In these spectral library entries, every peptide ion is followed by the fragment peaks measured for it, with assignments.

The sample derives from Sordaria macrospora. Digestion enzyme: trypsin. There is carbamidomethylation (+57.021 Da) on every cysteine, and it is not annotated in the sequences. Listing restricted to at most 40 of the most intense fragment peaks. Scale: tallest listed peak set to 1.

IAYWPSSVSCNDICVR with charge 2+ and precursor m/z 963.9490
136.069	0.186
159.092	0.166 "imm. W"
175.119	0.033 "y1"
185.092	0.019 "int PS"
185.128	0.099 "b2"
191.082	0.022
243.134	0.020
254.114	0.018
303.170	0.101
322.155	0.104 "int YW-CO"
326.185	0.036
348.192	0.252 "b3"
350.150	0.068 "int YW"
353.180	0.017
421.185	0.018 "int AYW"
434.218	0.058 "y3"
489.249	0.021
506.278	0.074 "a4"
534.270	0.071 "b4"
547.302	0.107 "y4"
662.325	0.019 "y5"
697.315	0.059 "y12^2+"
697.814	0.126
776.366	0.036 "y6"
783.493	0.026
790.353	0.020 "y13^2+"
790.854	0.078
936.399	0.048 "y7"
974.513	0.082
1023.433	0.266 "y8"
1045.548	0.018
1122.499	0.072 "y9"
1209.530	0.097 "y10"
1293.671	0.019
1296.565	0.104 "y11"
1375.596	0.026 "y12-H2O"
1376.609	0.060
1377.595	0.033
1393.619	1.000 "y12"
1580.700	0.055
Posterior probability: 99%

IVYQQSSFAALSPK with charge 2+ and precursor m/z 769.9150
129.102	0.048 "y1-H2O"
136.076	0.781 "imm. Y"
147.113	0.065 "y1"
181.097	0.284
185.165	0.695 "a2"
197.082	0.062
213.159	0.617 "b2"
226.155	0.053 "y2-H2O"
235.145	0.043
240.098	0.069
244.165	0.353 "y2"
257.125	0.089 "int QQ"
275.103	0.110
292.129	0.561 "int YQ"
309.156	0.050
331.198	0.473 "y3"
376.225	0.090 "b3"
391.196	0.053 "int VYQ"
393.251	0.058
396.153	0.043
403.160	0.048
420.189	0.120 "int YQQ"
444.280	0.088 "y4"
464.213	0.056
504.280	0.040 "b4"
515.316	0.183 "y5"
586.356	0.146 "y6"
646.320	0.063
663.856	0.108
733.426	0.167 "y7"
820.455	0.322 "y8"
889.473	0.035 "y9-H2O"
907.489	0.880 "y9"
1017.542	0.101 "y10-H2O"
1018.520	0.284 "y10-NH3"
1035.551	1.000 "y10"
1145.597	0.185 "y11-H2O"
1146.587	0.265 "y11-NH3"
1163.608	0.333 "y11"
1326.671	0.489 "y12"
Posterior probability: 99%

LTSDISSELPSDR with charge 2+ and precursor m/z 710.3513
120.081	0.038
125.107	0.029
129.102	0.035
136.075	0.031
142.122	0.071
152.107	0.038
169.133	0.027
171.076	0.025 "int TS-H2O"
175.119	0.159 "y1"
187.144	0.211 "a2"
189.086	0.024 "int TS"
197.128	0.049 "b2-H2O"
197.198	0.025
201.123	0.043 "int IS"
203.066	0.032 "int SD"
215.139	0.210 "b2"
284.160	0.067 "b3-H2O"
286.102	0.040 "int TSD-H2O"
304.112	0.103 "int TSD"
316.151	0.053 "int SDI"
381.176	0.031
389.203	0.045 "a4"
399.186	0.069 "b4-H2O"
417.198	0.240 "b4"
457.201	0.058 "y4-NH3"
474.230	0.473 "y4"
484.274	0.026
502.286	0.087 "a5"
504.229	0.023
512.270	0.043 "b5-H2O"
530.287	0.048 "b5"
587.313	0.239 "y5"
716.357	0.121 "y6"
803.388	0.286 "y7"
872.403	0.048 "y8-H2O"
890.419	1.000 "y8"
1003.501	0.200 "y9"
1118.527	0.122 "y10"
1205.563	0.376 "y11"
1306.596	0.057
Posterior probability: 99%

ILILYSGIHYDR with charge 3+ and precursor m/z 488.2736
110.072	0.042 "imm. H"
120.081	0.024
129.102	0.015
136.076	0.229 "imm. Y"
175.119	0.147 "y1"
199.181	0.948 "a2"
215.139	0.040
223.108	0.026 "int YS-CO"
227.175	0.571 "b2"
243.133	0.103
246.189	0.053
249.159	0.154 "int LY-CO"
251.102	0.023 "int YS"
277.155	0.048 "int LY"
290.113	0.027
290.147	0.030 "y2"
295.638	0.072 "y4^2+"
340.259	0.036 "b3"
380.689	0.065 "y6^2+"
393.213	0.024
415.201	0.034 "y7-H2O^2+"
453.208	0.120 "y3"
496.734	0.035 "y8-H2O^2+"
558.266	0.026
579.328	0.036
590.266	0.287 "y4"
618.821	0.025 "y10^2+"
673.291	0.013
703.356	0.043 "y5"
713.436	0.039
760.373	0.248 "y6"
829.386	0.031 "y7-H2O"
836.354	0.015
847.404	0.888 "y7"
949.432	0.014
953.552	0.022
992.450	0.016 "y8-H2O"
1010.468	1.000 "y8"
1105.539	0.046 "y9-H2O"
1123.553	0.435 "y9"
Posterior probability: 99%